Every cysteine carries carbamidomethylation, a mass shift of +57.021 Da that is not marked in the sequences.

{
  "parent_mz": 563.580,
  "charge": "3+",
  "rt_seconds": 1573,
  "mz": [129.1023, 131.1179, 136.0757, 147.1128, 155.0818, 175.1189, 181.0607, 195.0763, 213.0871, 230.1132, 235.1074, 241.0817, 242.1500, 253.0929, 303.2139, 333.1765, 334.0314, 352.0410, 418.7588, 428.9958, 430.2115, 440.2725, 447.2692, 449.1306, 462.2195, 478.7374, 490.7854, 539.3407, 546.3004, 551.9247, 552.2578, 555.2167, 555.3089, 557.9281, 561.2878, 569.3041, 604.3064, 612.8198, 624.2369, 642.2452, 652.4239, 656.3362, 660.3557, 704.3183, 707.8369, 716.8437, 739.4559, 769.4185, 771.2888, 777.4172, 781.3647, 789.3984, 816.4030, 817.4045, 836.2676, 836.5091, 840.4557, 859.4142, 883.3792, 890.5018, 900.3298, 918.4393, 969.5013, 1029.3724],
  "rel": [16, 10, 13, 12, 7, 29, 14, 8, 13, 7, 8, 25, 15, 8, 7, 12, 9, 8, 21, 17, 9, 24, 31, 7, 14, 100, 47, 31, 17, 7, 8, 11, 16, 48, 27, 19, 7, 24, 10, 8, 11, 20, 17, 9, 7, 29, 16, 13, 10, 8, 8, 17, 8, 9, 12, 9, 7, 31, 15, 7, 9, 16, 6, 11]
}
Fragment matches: y1 147.11; y3 333.18; y4 462.22; y5 561.29; y6 660.36; y7 789.40; y8 918.44; b2 253.09; b5 555.22; b6 642.25; b7 771.29; b8 900.33; b9 1029.37; y1-H2O 129.10; b6-H2O 624.24
Shortlist:
* DHSSQSEEEVVEGEK | 0.99
Formula: C67H105N19O32
Calculated mass: 1687.7173 Da
Matched intensity: 19%
Bond coverage: 10 of 14
Source protein: BCL2/adenovirus E1B 19 kDa protein-interacting protein 3-like (Bnip3l, Q9Z2F7)
Stretches of unproven order: D1-H2, S3-Q5, G13-E14

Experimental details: organism=Mus musculus. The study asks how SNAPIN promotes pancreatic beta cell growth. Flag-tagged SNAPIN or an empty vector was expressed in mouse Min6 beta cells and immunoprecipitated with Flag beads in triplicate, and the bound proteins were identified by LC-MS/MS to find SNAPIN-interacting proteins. Conditions of this sample: strain: Min6; material: pancreatic beta cell line cells; treatment: anti-Flag pull-down; extract: Flag immunoprecipitation eluate. The proteins had been digested by trypsin. The peptide ions were fragmented by HCD; the mass spectrometer was Orbitrap Fusion Lumos.